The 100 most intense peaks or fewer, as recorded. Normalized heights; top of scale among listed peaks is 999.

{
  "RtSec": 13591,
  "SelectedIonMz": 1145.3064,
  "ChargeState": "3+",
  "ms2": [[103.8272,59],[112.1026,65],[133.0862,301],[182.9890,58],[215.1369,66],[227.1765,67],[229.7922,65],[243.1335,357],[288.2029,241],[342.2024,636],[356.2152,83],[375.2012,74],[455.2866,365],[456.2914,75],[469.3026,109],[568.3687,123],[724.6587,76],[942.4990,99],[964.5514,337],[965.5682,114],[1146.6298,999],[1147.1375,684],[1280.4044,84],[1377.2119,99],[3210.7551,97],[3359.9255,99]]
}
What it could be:
* LEVLILNDNLISTLPANVFQYVPITHLDLR, 60%
What each peak is: b3 at 342.2024 | b4 at 455.2866 | b2 at 243.1335 | y8 at 964.5514 | y2 at 288.2029 | b5 at 568.3687 | b4 13C at 456.2914 | VFQ internal at 375.2012 | LI internal at 227.1765 | a2 at 215.1369

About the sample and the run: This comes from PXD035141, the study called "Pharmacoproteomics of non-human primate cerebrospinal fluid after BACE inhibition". The sample analysed here came from Macaca mulatta. CSF (50 µL) digested with LysC and trypsin by FASP, desalted on C18 STAGE tips. 1 µg peptides on EASY-nLC 1000, 50 cm C18 column, 270 min gradient, Q Exactive, top 10 fragmentation, label-free quantification. Digest: trypsin. Tandem mass spectra were obtained on Q Exactive by means of HCD fragmentation.